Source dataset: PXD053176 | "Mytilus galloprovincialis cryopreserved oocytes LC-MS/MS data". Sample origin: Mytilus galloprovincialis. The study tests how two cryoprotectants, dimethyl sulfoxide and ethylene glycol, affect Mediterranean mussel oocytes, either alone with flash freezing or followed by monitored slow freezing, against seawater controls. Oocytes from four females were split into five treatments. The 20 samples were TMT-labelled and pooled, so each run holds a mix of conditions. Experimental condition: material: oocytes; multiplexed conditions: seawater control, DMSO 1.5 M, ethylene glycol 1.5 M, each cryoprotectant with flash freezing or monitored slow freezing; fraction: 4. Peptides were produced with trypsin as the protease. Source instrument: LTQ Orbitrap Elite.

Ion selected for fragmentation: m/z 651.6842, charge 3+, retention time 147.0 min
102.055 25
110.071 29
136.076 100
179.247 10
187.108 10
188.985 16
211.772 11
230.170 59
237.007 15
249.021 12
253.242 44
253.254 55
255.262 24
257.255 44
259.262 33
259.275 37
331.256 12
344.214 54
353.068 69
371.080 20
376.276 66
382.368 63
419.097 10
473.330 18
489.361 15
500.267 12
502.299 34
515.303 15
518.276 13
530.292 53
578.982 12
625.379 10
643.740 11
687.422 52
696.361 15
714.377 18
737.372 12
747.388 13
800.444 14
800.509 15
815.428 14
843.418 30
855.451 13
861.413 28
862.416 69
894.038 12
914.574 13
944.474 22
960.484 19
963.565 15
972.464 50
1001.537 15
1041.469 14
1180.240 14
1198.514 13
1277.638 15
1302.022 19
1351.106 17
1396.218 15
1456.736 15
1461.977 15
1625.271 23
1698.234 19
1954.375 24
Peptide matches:
1. [TMT6plex]-NWPSEEYLDTLK[TMT6plex] - 99%
Elemental formula: C84[13C]8H139N17[15N]2O27
Calculated monoisotopic mass: 1952.0297 Da
Precursor error: +0.6 ppm
Species: Mytilus galloprovincialis
Stretches of unproven order: P3-S4, Y7-T10
Peaks accounted for: 376.276 (y1), 489.361 (y2), 344.214 (b1), 530.292 (b2), 714.377 (b4), 843.418 (b5), 972.464 (b6), 687.422 (y4-18), 800.509 (y5-18), 963.565 (y6-18), 696.361 (b4-18), 502.299 (a2), 815.428 (a5), 944.474 (a6), 102.055 (immonium E), 136.076 (immonium Y), 230.170 (intact tag)